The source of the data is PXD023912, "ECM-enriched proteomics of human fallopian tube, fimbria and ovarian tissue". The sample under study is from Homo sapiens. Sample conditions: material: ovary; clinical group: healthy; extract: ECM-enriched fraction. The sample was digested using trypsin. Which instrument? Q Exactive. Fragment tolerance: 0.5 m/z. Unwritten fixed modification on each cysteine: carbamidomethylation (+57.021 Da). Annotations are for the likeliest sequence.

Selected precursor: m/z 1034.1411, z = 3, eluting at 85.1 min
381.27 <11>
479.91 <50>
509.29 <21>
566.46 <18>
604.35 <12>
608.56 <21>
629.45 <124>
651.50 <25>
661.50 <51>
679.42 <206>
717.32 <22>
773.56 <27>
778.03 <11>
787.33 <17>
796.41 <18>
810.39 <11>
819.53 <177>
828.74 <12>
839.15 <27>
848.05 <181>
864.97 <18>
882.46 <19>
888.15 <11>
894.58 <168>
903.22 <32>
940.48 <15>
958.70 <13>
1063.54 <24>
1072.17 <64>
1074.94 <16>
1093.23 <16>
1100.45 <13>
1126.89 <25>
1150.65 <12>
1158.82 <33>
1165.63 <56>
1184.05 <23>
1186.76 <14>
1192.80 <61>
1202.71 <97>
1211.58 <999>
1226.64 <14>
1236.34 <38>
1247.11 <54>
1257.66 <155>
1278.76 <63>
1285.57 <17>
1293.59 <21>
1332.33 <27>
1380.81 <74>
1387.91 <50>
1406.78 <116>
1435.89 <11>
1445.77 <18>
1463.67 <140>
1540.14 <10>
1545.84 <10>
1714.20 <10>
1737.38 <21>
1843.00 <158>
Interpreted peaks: {"y7": 717.32, "y10++ +P(ox)GA": 479.91, "y13 +P(ox)GE": 1257.66, "y13++": 629.45, "y17++": 819.53, "y18++ +G": 848.05, "y23++": 1126.89, "y25++ +P(ox)G": 1211.58, "y26++ +A": 1247.11, "y28++ +P(ox)G": 1332.33, "y29++ +P": 1380.81, "b7": 608.56, "b8 +A": 679.42, "b14": 1278.76, "b15 +Q": 1406.78, "b23++": 1072.17, "b26++ +P(ox)GA": 1192.80, "b27++ +S": 1236.34, "y18-H2O++": 839.15, "y19-H2O++": 903.22, "y25-H2O++": 1202.71, "b8-H2O": 661.50, "a8": 651.50, "b32++ or b16": 1463.67}
Shortlist: {"GLP(ox)GPP(ox)GAP(ox)GPQGFQGPPGEP(ox)GEP(ox)GASGPMGP(ox)R": 0.40, "other": 0.60}